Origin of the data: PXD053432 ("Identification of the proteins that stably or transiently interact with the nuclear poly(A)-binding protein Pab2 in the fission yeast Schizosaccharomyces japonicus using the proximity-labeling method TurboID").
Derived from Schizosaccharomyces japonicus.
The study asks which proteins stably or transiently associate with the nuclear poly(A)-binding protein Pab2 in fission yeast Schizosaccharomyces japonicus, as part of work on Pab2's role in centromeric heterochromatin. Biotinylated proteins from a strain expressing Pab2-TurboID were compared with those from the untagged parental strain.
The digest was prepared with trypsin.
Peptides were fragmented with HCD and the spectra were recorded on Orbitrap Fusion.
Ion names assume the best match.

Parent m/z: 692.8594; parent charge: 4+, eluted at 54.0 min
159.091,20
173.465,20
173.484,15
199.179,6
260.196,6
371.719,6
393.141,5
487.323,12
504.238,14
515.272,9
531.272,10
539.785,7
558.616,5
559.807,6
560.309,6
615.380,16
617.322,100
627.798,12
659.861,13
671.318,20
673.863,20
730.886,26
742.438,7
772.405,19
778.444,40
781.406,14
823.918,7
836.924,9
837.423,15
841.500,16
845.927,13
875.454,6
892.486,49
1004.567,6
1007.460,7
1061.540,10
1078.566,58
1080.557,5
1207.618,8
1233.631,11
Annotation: 260.196 = y2, 487.323 = y4, 615.380 = y5, 778.444 = y6, 892.486 = y7, 1078.566 = y8, 539.785 = y8 2+, 1207.618 = y9, 742.438 = b7, 371.719 = b7 2+, 841.500 = b8, 1004.567 = b9, 559.807 = b10 2+, 1233.631 = b11, 617.322 = b11 2+, 673.863 = b12 2+, 730.886 = b13 2+, 781.406 = b14 2+, 845.927 = b15 2+, 875.454 = y7-NH3, 1061.540 = y8-NH3, 531.272 = y8-NH3 2+, 772.405 = b14-H2O 2+, 836.924 = b15-H2O 2+, 837.423 = b15-NH3 2+, 199.179 = a2, 393.141 = internal YND, 159.091 = Imm-W, 560.309 = b10 2+ iso1
Likeliest peptide: LIHGLHAVYNDINTEWNYQNLLK
Probability: 99%
Modifications: none
Monoisotopic mass: 2767.4082 Da
Intensity explained: 81%
Backbone bonds with an ion: 14 of 22
Measured neutral mass: 2767.408 Da
Stretches of unproven order: L1-A7, N20-L21, L22-K23